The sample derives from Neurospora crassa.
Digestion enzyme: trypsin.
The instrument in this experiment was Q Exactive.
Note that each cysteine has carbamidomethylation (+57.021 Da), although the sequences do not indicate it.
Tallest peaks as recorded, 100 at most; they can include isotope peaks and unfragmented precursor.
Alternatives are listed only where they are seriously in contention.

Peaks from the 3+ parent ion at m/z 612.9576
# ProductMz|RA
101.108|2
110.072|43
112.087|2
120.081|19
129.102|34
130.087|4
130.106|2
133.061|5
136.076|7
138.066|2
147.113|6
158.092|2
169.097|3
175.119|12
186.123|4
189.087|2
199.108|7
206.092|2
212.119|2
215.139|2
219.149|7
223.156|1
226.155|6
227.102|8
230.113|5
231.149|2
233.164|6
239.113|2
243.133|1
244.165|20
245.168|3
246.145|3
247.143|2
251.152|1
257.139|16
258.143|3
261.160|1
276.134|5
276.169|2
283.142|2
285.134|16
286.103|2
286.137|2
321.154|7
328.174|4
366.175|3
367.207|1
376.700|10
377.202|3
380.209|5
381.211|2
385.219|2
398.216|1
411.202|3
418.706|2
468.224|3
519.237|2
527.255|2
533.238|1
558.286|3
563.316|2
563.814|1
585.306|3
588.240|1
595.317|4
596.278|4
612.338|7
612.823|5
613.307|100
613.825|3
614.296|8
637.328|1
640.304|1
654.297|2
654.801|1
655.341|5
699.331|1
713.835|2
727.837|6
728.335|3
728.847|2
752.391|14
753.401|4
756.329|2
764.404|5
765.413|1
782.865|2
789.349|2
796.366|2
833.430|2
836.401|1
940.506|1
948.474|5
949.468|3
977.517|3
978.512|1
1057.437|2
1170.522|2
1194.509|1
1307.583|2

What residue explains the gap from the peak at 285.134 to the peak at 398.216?
The gap equals 113.082 and corresponds to leucine or isoleucine (L/I), which has a residue mass of 113.084.

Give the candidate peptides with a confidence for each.
HFIEGGDLGNREEHIN
Probability: 99%
Other contenders: -

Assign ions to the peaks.
y1 133.061, y2 246.145, b2 285.134, b3 398.216, b4 527.255, b6++ 321.154, b7 756.329, b13++ 727.837, b14++ 796.366, y3-NH3 366.175, b3-H2O 380.209, b12-H2O++ 654.297, a2 257.139, a7 728.335, internal-GDL 286.137, internal-GNR 328.174, immonium H 110.072, immonium R-NH3 112.087, immonium F 120.081, a2 13C 258.143, b3-H2O 13C 381.211, b12-H2O++ 13C 654.801

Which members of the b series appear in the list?
b2, b3, b4, b6, b7, b13 and b14.

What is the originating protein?
Large ribosomal subunit protein uL30 (rpl-7, Q7SBD5), residues 226 to 241.

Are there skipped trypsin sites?
missed=1; after R11.

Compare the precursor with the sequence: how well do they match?
Theoretical m/z 612.9590; mass error -2.2 ppm.